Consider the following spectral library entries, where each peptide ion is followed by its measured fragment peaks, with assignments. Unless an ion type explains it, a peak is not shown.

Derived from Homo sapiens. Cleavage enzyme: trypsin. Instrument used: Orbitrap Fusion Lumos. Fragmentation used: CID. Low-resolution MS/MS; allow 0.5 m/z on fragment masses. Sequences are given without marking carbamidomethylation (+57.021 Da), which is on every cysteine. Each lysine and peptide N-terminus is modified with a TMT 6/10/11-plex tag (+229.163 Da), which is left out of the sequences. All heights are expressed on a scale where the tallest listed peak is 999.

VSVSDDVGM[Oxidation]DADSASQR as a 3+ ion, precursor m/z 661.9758
303.2	41	y2
390.3	254	y3
461.3	97	y4
494.8	85	b8^2+
498.8	59	y9^2+
515.4	85	b3
527.4	308	y10^2+
548.3	199	y5
576.7	65	y11^2+
602.5	38	b4
625.9	999	b10^2+
717.5	53	b5
734.5	125	y7
762.4	165	b13^2+
789.0	218	b14-H2O^2+
797.9	57	b14^2+
832.5	203	b6
841.6	55	b15^2+
849.4	150	y8
931.6	436	b7
988.6	121	b8
1053.5	103	y10
Reliability: firm, 99%

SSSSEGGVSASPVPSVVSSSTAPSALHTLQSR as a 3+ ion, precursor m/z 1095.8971
555.7	143	y10^2+
604.4	132	y5
707.4	128	b5
741.4	220	y6
742.5	130	y6 isotope
764.5	86	b6
814.2	87	b16-H2O^2+
821.5	182	b7 or y16^2+
854.6	113	y7
920.5	309	b8
921.6	192	b8 isotope
963.4	535	y19^2+
1007.6	105	b9
1060.7	93	b10-H2O
1078.6	269	b10
1079.6	169	b10 isotope
1109.7	965	y10
1147.6	137	b11-H2O
1148.6	84	b11-H2O isotope
1165.7	487	b11
1180.7	250	y11
1281.8	197	y12
1282.8	164	y12 isotope
1333.8	73	a13
1361.8	999	b13
1368.8	119	y13
1542.9	198	y15
1641.9	100	y16
1744.0	73	b17
1925.1	97	y19
Reliability: firm, 99%